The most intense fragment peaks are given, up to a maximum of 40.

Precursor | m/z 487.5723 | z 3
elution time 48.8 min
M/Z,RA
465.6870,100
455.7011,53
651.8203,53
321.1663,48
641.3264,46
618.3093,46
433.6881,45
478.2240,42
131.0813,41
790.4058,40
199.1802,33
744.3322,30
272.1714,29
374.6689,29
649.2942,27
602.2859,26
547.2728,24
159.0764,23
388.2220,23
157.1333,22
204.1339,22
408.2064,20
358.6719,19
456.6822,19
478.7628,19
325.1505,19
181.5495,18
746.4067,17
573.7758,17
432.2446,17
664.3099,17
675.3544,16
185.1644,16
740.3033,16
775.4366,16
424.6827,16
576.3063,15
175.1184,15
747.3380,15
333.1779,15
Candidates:
1. SAVGHEYVADVEK[+57.0215] - 75%
2. none of these - 25%
Measured neutral mass: 1459.695 Da
Peak assignments:
y11^2	651.8203
y5	618.3093
a2	131.0813
b7	744.3322
y10^2	602.2859
y4	547.2728
b2	159.0764
y1	204.1339
y9^2	573.7758
y3	432.2446
y2	333.1779

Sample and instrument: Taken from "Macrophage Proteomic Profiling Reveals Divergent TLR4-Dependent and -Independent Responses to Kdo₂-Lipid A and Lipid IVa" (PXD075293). The sample was prepared from Mus musculus. Experimental condition: strain: immortalized bone-marrow-derived macrophages (iBMDM); material: cells; genotype: wild type; treatment: Pam3CSK4 priming then transfected Kdo2-lipid A (double stimulation); time: 6 h priming then 24 h transfection. Digestion was done with trypsin. How were the spectra acquired? On LTQ Orbitrap Elite, using HCD.